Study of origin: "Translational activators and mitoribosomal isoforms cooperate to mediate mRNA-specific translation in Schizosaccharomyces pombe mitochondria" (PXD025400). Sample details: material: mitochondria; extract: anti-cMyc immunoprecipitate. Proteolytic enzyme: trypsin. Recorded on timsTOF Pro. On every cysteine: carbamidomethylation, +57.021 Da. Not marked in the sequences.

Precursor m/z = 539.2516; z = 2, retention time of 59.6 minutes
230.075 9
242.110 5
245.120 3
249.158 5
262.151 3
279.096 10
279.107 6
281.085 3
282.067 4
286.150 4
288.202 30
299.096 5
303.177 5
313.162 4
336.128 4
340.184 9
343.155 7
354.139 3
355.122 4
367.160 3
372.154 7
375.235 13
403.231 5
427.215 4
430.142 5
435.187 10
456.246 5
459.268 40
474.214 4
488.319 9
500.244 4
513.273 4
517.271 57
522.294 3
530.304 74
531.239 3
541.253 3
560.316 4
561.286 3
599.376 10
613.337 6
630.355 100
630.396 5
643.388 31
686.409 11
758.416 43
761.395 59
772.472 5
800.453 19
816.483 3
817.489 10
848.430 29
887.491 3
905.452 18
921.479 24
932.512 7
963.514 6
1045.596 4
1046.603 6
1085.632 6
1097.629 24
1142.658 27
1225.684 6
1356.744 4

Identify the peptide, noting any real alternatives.
  DGGSMLNDLR (99%)

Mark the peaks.
| m/z | ion |
|---|---|
| 288.202 | y2 |
| 403.231 | y3 |
| 517.271 | y4 |
| 630.355 | y5 |
| 761.395 | y6 |
| 848.430 | y7 |
| 905.452 | y8 |
| 230.075 | b3 |
| 500.244 | y4-NH3 |
| 613.337 | y5-NH3 |
| 299.096 | b4-H2O |
| 430.142 | b5-H2O |
| 456.246 | internal LNDL |
Probably mixed in: LYNSPIEIK/2 at m/z 538.80, with y5 599.376, y6 686.409, y7 800.453, y8 963.514